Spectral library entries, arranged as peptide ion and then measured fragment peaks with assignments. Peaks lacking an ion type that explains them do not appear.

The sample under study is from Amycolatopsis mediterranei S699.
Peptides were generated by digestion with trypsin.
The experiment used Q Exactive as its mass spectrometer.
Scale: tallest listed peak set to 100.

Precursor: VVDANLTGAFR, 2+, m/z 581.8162
- mass_to_charge:86.097 | y:14 | ann:imm(L/I)
- mass_to_charge:87.056 | y:3 | ann:imm(N)
- mass_to_charge:120.081 | y:12 | ann:imm(F)
- mass_to_charge:158.092 | y:2 | ann:y1-NH3
- mass_to_charge:159.076 | y:5 | ann:internal-TG
- mass_to_charge:171.149 | y:91 | ann:a2
- mass_to_charge:175.119 | y:11 | ann:y1
- mass_to_charge:186.087 | y:2 | ann:internal-AN
- mass_to_charge:187.070 | y:4 | ann:internal-DA
- mass_to_charge:199.144 | y:30 | ann:b2
- mass_to_charge:215.102 | y:4 | ann:internal-VD
- mass_to_charge:286.140 | y:3 | ann:internal-VDA
- mass_to_charge:301.113 | y:6 | ann:internal-DAN
- mass_to_charge:314.170 | y:21 | ann:b3
- mass_to_charge:322.186 | y:3 | ann:y2
- mass_to_charge:385.206 | y:2 | ann:b4
- mass_to_charge:393.223 | y:3 | ann:y3
- mass_to_charge:400.183 | y:3 | ann:internal-VDAN
- mass_to_charge:414.194 | y:4 | ann:internal-DANL
- mass_to_charge:450.244 | y:20 | ann:y4
- mass_to_charge:482.222 | y:3 | ann:b5-NH3
- mass_to_charge:499.253 | y:4 | ann:b5
- mass_to_charge:534.269 | y:3 | ann:y5-NH3
- mass_to_charge:551.292 | y:40 | ann:y5
- mass_to_charge:664.376 | y:19 | ann:y6
- mass_to_charge:761.394 | y:4 | ann:y7-NH3
- mass_to_charge:778.419 | y:27 | ann:y7
- mass_to_charge:832.435 | y:2 | ann:y8-NH3
- mass_to_charge:849.456 | y:27 | ann:y8
- mass_to_charge:946.469 | y:3 | ann:y9-H2O
- mass_to_charge:947.456 | y:7 | ann:y9-NH3
- mass_to_charge:964.482 | y:100 | ann:y9
- mass_to_charge:1063.552 | y:9 | ann:y10
Posterior probability: 99%

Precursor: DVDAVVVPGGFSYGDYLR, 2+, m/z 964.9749
- mass_to_charge:171.112 | y:4 | ann:internal-AV
- mass_to_charge:175.119 | y:6 | ann:y1
- mass_to_charge:187.071 | y:3 | ann:internal-DA
- mass_to_charge:187.107 | y:10 | ann:a2
- mass_to_charge:215.103 | y:21 | ann:b2
- mass_to_charge:270.181 | y:5 | ann:internal-AVV
- mass_to_charge:286.139 | y:22 | ann:internal-VDA
- mass_to_charge:330.128 | y:38 | ann:b3
- mass_to_charge:373.169 | y:3 | ann:a4
- mass_to_charge:385.207 | y:18 | ann:internal-VDAV
- mass_to_charge:401.166 | y:86 | ann:b4
- mass_to_charge:451.267 | y:19 | ann:y3
- mass_to_charge:472.239 | y:14 | ann:a5
- mass_to_charge:482.224 | y:5 | ann:b5-H2O
- mass_to_charge:500.234 | y:87 | ann:b5
- mass_to_charge:571.304 | y:5 | ann:a6
- mass_to_charge:581.293 | y:3 | ann:b6-H2O
- mass_to_charge:599.306 | y:42 | ann:b6
- mass_to_charge:698.370 | y:3 | ann:b7
- mass_to_charge:873.407 | y:3 | ann:y7
- mass_to_charge:1134.526 | y:5 | ann:y10
- mass_to_charge:1213.546 | y:4 | ann:y11-H2O
- mass_to_charge:1231.573 | y:100 | ann:y11
- mass_to_charge:1330.640 | y:16 | ann:y12
- mass_to_charge:1429.694 | y:13 | ann:y13
Posterior probability: 99%